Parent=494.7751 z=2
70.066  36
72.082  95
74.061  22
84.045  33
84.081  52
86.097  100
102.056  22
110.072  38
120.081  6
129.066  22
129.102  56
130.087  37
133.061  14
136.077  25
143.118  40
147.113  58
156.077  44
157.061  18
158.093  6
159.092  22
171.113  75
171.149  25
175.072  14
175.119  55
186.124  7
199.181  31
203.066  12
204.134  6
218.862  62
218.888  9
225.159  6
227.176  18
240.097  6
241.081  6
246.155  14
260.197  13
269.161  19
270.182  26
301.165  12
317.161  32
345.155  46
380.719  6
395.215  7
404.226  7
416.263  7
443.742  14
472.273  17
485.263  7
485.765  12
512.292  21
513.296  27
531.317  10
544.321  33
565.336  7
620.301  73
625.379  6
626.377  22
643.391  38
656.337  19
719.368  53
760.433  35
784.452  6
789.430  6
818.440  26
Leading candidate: VAVVSETQR
Assignment confidence: near certain, 99%
Other possibilities: none close
Modifications: none | Calculated mass: 987.5349 Da | Precursor error: +0.7 ppm | Intensity explained: 31% | From protein: long-chain-fatty-acid--CoA ligase (Fatp1, E1JHE4) | Residues: 193-201 | Taxon: Drosophila melanogaster
Ion assignments:
Imm-V: 72.082
Imm-T: 74.061
Imm-E-H2O: 84.045
Imm-E: 102.056
a2+: 143.118
y1-NH3+: 158.093
b2+: 171.113
y1+: 175.119
b3+: 270.182
y3+: 404.226
y5+: 620.301
y6+: 719.368
y7+: 818.440

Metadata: The sample originates from Drosophila melanogaster. Protease: trypsin. Instrument: Q Exactive HF (fragmentation by HCD).